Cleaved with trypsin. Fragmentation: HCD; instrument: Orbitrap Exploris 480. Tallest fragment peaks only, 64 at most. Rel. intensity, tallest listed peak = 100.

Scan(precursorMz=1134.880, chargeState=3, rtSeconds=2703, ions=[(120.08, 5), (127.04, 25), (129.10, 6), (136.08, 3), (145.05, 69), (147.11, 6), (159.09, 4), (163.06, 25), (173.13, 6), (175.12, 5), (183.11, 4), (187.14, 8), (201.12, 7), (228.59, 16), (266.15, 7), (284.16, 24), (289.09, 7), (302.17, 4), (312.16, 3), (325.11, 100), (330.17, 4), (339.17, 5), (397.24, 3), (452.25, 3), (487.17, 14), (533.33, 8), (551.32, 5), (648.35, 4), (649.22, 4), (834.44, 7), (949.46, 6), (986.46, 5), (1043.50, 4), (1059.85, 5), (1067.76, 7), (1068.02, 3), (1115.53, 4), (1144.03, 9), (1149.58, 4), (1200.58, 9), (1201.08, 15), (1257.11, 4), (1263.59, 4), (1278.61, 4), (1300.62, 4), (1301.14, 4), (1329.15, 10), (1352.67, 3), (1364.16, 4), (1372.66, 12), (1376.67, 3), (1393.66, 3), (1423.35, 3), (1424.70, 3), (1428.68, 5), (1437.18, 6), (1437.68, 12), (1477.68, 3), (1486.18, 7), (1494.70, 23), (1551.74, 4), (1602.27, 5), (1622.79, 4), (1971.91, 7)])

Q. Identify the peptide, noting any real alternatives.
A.
1) LSTIDESGSILSDISFDKTDESLDWDSSLVK (prob. 99%)

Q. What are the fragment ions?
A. imm(F) at 120.08; y1-H2O at 129.10; y1 at 147.11; imm(W) at 159.09; a2 at 173.13; b2-H2O at 183.11; b2 at 201.12; b3-H2O at 284.16; b3 at 302.17; int TID-H2O at 312.16; int TID at 330.17; b4-H2O at 397.24; y5 at 533.33; y6 at 648.35; y7 at 834.44; y8 at 949.46; y17++ at 986.46; y20++ at 1144.03; y10 at 1149.58; y21++ at 1200.58; y21++ M+1 at 1201.08; y22++ at 1257.11; y11 at 1278.61; y24++ at 1329.15; y25-NH3++ at 1364.16; y25++ at 1372.66; y12 at 1393.66; y26-NH3++ at 1428.68; y26++ at 1437.18; y26++ M+1 at 1437.68; y13-NH3 at 1477.68; y27-NH3++ at 1486.18; y13 at 1494.70; y14 at 1622.79; y17 at 1971.91